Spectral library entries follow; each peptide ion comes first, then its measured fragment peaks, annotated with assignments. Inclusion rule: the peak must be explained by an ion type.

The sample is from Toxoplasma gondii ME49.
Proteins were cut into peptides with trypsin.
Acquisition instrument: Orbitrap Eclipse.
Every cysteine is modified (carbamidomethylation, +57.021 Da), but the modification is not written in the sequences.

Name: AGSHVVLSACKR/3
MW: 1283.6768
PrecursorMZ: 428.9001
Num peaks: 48
101.071 4 a2+
110.071 18 imm(H)
129.066 5 b2+
133.043 6 imm(C(cam))
171.149 7 int VV-CO
175.119 33 y1+
199.144 5 int VV
209.140 9 int HV-CO
225.098 13 int SH
232.126 9 y3++
237.135 7 int HV
264.109 4 int GSH-H2O
267.645 9 y4++
282.120 14 int GSH
286.188 6 y2-NH3+
289.134 5 int CK
303.214 15 y2+
311.161 16 y5++
324.167 8 int SHV
325.162 8 a4+
353.157 18 b4+
357.203 17 y9+++
367.702 5 y6++
381.188 11 int GSHV
386.215 11 y10+++
405.221 11 y11+++
423.234 4 int SHVV
424.230 23 a5+
434.217 4 b5-H2O+
446.219 8 y3-NH3+
452.226 40 b5+
463.245 45 y3+
466.771 5 y8++
517.254 5 y4-NH3+
523.299 9 a6+
533.282 8 b6-H2O+
534.282 52 y4+
535.298 10 y9++
551.294 41 b6+
603.302 10 y5-H2O+
604.288 9 y5-NH3+
607.327 5 y11++
621.313 100 y5+
664.377 9 b7+
733.401 5 b8-H2O+
734.397 45 y6+
833.464 41 y7+
932.531 20 y8+
How sure: high, 99%

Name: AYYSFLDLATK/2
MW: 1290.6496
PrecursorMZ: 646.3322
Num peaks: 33
120.081 14 imm(F)
129.102 8 y1-H2O+
130.086 3 y1-NH3+
136.076 100 imm(Y)
147.113 6 y1+
157.133 2 int LA-CO
185.129 2 int LA
201.124 3 int LD-CO
207.113 81 a2+
223.108 8 int YS-CO
229.118 4 int LD
230.150 2 y2-H2O+
235.108 37 b2+
248.161 9 y2+
251.103 9 int YS
299.140 9 int YY-CO
301.187 3 y3-H2O+
319.198 12 y3+
327.135 3 int YY
376.190 5 int FLD
380.161 5 b3-H2O+
398.173 7 b3+
432.283 15 y4+
463.223 9 int SFLD
467.193 3 b4-H2O+
489.273 2 int FLDL
547.310 19 y5+
660.395 23 y6+
807.463 38 y7+
876.482 5 y8-H2O+
894.495 81 y8+
1039.545 9 y9-H2O+
1057.556 70 y9+
How sure: high, 99%

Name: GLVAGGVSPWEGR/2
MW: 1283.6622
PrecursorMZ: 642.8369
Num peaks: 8
143.118 11 a2+
171.113 17 b2+
232.139 12 y2+
270.181 28 b3+
731.350 38 y6+
887.442 25 y8+
944.462 100 y9+
1015.500 86 y10+
How sure: high, 99%

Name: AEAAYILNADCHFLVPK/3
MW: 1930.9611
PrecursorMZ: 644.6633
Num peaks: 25
110.071 9 imm(H)
120.081 21 imm(F)
129.102 25 y1-H2O+
136.075 57 imm(Y)
147.113 20 y1+
173.092 60 a2+
201.087 89 b2+
226.154 15 y2-H2O+
228.133 11 int LN
235.109 15 int AY
244.166 100 y2+
249.160 24 int YI-CO
272.125 63 b3+
277.154 14 int YI
306.145 28 int AAY
343.235 16 y3+
348.194 12 int AYI
600.792 13 y10++
657.338 32 y11++
866.455 15 y15++
900.471 13 y7+
1015.509 14 y8+
1086.537 20 y9+
1200.585 36 y10+
1313.683 39 y11+
How sure: high, 99%

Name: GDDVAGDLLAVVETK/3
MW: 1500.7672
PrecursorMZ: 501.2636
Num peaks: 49
101.071 3 int AG-CO
129.065 3 int AG
129.102 7 y1-H2O+
143.118 11 int VA-CO
145.061 7 a2+
147.113 7 y1+
171.113 9 int VA
171.149 4 int VV-CO
173.056 18 b2+
185.128 5 int LA
187.108 17 int DV-CO
199.144 4 int VV
201.123 5 int DL-CO
215.103 8 int DV
229.119 8 int DL
230.150 5 y2-H2O+
231.061 5 int DD
244.093 18 int AGD
248.161 37 y2+
270.181 6 int AVV
286.140 11 int DVA
288.083 31 b3+
312.156 4 int VET-H2O
330.166 4 int VET
343.161 4 int DVAG
357.177 9 int AGDL
359.155 6 a4+
359.193 17 y3-H2O+
377.204 17 y3+
387.152 7 b4+
399.224 8 int GDLL
401.167 4 int DDVA
430.194 4 a5+
440.178 4 b5-H2O+
458.188 10 b5+
476.272 42 y4+
575.341 44 y5+
612.226 7 b7-H2O+
628.369 4 y6-H2O+
630.237 11 b7+
646.377 100 y6+
715.323 5 a8+
725.311 9 b8-H2O+
743.320 15 b8+
759.461 32 y7+
856.411 3 b9+
872.541 5 y8+
1044.592 9 y10+
1115.629 6 y11+
How sure: high, 99%